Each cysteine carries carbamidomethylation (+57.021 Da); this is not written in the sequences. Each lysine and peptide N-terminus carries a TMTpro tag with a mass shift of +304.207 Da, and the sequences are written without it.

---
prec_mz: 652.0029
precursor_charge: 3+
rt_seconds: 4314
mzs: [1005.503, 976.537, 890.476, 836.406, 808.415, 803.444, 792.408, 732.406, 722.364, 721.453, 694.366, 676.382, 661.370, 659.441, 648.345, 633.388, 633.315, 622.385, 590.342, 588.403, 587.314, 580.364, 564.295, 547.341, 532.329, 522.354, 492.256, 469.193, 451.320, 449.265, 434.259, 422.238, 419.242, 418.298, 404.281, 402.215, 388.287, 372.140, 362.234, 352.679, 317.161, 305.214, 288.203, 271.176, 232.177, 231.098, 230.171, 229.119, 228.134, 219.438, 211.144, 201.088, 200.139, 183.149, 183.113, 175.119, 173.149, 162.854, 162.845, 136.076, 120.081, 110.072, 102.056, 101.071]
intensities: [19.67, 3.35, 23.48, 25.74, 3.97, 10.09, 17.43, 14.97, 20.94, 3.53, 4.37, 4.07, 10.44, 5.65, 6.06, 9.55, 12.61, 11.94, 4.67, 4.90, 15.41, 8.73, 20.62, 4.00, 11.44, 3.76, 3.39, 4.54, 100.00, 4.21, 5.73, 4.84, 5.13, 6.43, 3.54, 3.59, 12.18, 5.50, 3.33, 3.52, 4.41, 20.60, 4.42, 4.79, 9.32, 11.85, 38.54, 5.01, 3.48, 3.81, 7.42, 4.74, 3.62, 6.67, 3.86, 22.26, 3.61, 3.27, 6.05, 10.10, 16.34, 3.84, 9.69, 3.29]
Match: GSDSANLDSAAEIMIR [0.99]
PTMs: only the fixed ones | Error: +3.6 ppm | Bonds covered: 14 of 15 | Measured neutral mass: 1952.987 Da | Order not shown by the fragments: S4-A5
What each peak is: y1 (175.119); y2 (288.203); y3 (419.242); y4 (532.329); y5 (661.370); y6 (732.406); y7 (803.444); y8 (890.476); y9 (1005.503); b1 (362.234); b2 (449.265); b3 (564.295); b5 (722.364); b6 (836.406); y2-NH3 (271.176); y3-NH3 (402.215); b4-H2O (633.315); a5 (694.366); a6 (808.415); E immonium (102.056); cleaved tag (305.214)

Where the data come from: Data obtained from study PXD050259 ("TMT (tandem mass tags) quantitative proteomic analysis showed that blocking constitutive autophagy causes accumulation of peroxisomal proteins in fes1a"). Sample origin: Arabidopsis thaliana. The protein sample was treated with trypsin for digestion. Recorded with HCD fragmentation (instrument: Q Exactive HF).